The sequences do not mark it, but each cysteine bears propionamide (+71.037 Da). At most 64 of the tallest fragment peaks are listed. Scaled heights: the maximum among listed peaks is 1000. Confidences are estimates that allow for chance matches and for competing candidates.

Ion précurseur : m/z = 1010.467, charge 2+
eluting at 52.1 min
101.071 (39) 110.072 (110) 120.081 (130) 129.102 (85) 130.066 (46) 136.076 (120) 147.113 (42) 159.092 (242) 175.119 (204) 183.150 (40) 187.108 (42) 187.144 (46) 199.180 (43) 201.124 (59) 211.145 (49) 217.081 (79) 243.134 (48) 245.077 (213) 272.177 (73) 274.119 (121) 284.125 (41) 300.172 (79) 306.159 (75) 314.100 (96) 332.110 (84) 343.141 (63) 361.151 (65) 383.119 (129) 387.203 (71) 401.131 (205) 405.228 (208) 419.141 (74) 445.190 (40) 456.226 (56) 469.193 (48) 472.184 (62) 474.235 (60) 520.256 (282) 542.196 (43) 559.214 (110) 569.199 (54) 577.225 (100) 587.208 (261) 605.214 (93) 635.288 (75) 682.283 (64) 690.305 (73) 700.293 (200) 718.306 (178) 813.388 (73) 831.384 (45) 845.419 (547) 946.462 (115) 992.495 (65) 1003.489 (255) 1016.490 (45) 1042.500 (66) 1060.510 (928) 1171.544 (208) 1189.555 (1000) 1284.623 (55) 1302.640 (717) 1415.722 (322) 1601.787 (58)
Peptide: DESSWLIEGGTPIDDVMR (confidence 90%)
Mods: none
Calculated monoisotopic mass: 2018.9255 Da
Bond coverage: 15 of 17
Measured neutral mass: 2018.919 Da
Order taken from the database: D1-E2, P12-I13
Identified fragments: 1189.555 [y11], 1060.510 [y10], 1302.640 [y12], 845.419 [y7], 1415.722 [y13], 520.256 [y4], 587.208 [b5-H2O], 1003.489 [y9], 159.092 [immonium W], 245.077 [b2], 1171.544 [y11-H2O], 405.228 [y3], 401.131 [b4-H2O], 175.119 [y1], 700.293 [b6-H2O], 718.306 [b6], 274.119 [int. SW], 946.462 [y8], 314.100 [b3-H2O], 332.110 [b3], 300.172 [int. WL], 217.081 [a2], 635.288 [y5], 306.159 [y2], 419.141 [b4], 272.177 [int. WL-CO], 387.203 [int. SWL], 1042.500 [y10-H2O], 361.151 [int. SSW], 343.141 [int. SSW-H2O], 474.235 [int. SSWL], 1601.787 [y14], 1284.623 [y12-H2O], 211.145 [int. PI], 243.134 [int. IE], 831.384 [b7], 183.150 [int. PI-CO]

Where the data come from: Peptides were generated by digestion with trypsin. The peptides were measured on Q Exactive.